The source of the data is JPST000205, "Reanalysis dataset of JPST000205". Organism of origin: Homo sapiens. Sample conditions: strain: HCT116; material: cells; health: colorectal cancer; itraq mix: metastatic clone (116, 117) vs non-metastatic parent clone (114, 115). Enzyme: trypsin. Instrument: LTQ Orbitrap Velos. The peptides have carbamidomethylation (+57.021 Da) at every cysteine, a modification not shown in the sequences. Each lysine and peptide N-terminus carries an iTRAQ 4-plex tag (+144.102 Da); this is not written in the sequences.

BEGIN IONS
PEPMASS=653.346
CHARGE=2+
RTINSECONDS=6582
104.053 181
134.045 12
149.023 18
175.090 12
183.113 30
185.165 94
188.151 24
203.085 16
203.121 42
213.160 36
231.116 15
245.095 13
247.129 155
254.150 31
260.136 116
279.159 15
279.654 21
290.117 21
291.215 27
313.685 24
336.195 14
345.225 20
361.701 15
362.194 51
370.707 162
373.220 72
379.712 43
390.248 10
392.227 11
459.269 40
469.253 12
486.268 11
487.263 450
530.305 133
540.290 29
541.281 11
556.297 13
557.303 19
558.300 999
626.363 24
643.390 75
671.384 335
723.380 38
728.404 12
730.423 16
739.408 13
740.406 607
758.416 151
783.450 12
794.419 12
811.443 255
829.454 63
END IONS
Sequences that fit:
* DLNALSAMVLD [high, 99%]
PTMs: only the fixed ones
Molecular formula: C53[13C]3H96N13[15N]O19S
Calculated mass: 1304.6768 Da
Bonds covered: 9 of 10
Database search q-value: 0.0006
From protein: NEDD4-binding protein 1 (N4BP1, O75113)
Protein positions: 886-896
Precursor neutral mass: 1304.677 Da
Residues the ladder does not order: M8-V9
Annotated peaks:
558.300 b4
740.406 b6-H2O
487.263 b3
671.384 b5
811.443 b7-H2O
104.053 immonium M
247.129 y2
758.416 b6
530.305 a4
260.136 b1
185.165 int VL-CO
643.390 a5
373.220 b2
829.454 b7
203.121 int MV-CO
459.269 a3
213.160 int VL
540.290 b4-H2O
290.117 int SAM
345.225 a2
730.423 a6
203.085 int AM
231.116 int MV
175.090 int AM-CO
469.253 b3-H2O
134.045 y1